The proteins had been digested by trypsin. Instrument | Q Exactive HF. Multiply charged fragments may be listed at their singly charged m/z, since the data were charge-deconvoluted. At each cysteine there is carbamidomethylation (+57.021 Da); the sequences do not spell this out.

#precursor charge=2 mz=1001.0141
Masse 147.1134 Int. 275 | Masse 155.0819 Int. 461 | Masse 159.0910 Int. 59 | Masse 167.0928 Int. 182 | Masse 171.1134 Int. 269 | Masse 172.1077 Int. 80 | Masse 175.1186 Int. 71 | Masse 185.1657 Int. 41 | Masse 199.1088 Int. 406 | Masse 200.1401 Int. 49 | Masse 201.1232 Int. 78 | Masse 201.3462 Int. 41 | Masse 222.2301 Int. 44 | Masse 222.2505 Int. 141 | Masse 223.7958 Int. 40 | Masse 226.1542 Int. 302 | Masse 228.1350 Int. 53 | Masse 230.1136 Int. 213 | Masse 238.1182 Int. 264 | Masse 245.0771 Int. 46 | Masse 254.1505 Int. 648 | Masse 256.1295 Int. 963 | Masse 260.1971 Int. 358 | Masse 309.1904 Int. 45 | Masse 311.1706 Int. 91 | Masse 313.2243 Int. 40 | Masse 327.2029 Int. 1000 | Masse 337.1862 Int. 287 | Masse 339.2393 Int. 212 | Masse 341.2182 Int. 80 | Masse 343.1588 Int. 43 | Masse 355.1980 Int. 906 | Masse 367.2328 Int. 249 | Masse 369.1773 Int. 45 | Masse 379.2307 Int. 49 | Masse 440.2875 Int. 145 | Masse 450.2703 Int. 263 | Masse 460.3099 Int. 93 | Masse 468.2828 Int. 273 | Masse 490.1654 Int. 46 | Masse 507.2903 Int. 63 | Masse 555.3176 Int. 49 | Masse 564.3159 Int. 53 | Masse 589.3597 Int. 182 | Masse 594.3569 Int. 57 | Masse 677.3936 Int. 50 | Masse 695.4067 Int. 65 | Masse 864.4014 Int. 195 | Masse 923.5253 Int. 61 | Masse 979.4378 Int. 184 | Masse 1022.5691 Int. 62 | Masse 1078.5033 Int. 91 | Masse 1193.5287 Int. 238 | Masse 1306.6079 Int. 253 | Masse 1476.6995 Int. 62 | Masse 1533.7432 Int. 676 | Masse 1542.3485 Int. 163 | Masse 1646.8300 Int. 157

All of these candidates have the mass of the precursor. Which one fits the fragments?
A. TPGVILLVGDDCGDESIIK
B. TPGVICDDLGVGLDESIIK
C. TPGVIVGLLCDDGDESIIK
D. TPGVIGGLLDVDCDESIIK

Option D. Number of matched b and y ions: 10 for A, 10 for B, 10 for C and 19 for D.

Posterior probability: 99%
Peak annotations: 327.2029 is a4, 256.1295 is b3, 355.1980 is b4, 1533.7432 is y14, 254.1505 is PGV internal, 155.0819 is PG internal, 199.1088 is b2, 260.1971 is y2, 337.1862 is b4-18, 147.1134 is y1, 468.2828 is b5, 171.1134 is a2, 238.1182 is b3-18, 450.2703 is b5-18, 1306.6079 is y11, 367.2328 is PGVI internal, 1193.5287 is y10, 864.4014 is y7, 979.4378 is y8, 589.3597 is y5, 1646.8300 is y15, 440.2875 is a5, 460.3099 is y4, 1078.5033 is y9, 341.2182 is IGGL internal, 201.1232 is SI internal, 695.4067 is b8, 507.2903 is b6-18, 1022.5691 is b11, 1476.6995 is y13, 923.5253 is b10, 564.3159 is b7-18, 228.1350 is a3, 677.3936 is b8-18, 245.0771 is DE internal